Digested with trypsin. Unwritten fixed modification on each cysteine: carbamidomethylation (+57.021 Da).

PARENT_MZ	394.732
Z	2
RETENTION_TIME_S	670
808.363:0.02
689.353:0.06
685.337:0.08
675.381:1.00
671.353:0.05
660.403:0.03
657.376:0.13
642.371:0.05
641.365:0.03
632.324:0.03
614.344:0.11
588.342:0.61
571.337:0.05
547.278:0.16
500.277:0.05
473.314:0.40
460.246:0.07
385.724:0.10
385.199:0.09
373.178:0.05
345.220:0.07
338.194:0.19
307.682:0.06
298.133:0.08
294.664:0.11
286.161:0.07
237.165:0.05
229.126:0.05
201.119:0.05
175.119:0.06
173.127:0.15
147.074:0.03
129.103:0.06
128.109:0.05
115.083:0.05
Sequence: LSKDIGR [medium]; LSDGIRK [very low]
Precursor neutral mass: 787.449 Da
Peak labels (first sequence): 675.38 [y6], 588.34 [y5], 338.19 [y6²⁺], 173.13 [a2], 657.38 [y6-H2O], 614.34 [b6], 385.72 [precursor-H2O²⁺], 460.25 [y4], 286.16 [y5-NH3²⁺], 345.22 [y3], 307.68 [b6²⁺], 175.12 [y1], 201.12 [b2]